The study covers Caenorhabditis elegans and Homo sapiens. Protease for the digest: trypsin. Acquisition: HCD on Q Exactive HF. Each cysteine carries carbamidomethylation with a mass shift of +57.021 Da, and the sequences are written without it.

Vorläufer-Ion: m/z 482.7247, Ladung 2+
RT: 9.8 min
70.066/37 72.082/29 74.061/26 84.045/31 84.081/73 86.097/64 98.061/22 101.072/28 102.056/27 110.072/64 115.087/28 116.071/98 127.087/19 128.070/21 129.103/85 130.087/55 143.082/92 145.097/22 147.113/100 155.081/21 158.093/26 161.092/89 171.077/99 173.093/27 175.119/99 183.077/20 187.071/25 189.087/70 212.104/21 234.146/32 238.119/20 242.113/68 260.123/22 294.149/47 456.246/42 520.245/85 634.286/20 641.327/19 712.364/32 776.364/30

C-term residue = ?
Lysine (K).

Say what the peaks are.
y1 +K 147.113
y2 +M[Oxidation] 294.149
y4 +PE 520.245
y5 +N 634.286
y7 +AA 776.364
b2 +ST 189.087
b3 +A 260.123
y1-H2O 129.103
y1-NH3 130.087
y4-CH4SO 456.246
y6-CH4SO 641.327
y7-CH4SO 712.364
b2-H2O 171.077
b3-H2O 242.113
a2 161.092
P immonium 70.066
T immonium 74.061
E-H2O immonium 84.045
K-NH3 immonium 84.081
E immonium 102.056

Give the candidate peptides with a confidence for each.
STAANPEM[Oxidation]K [confident]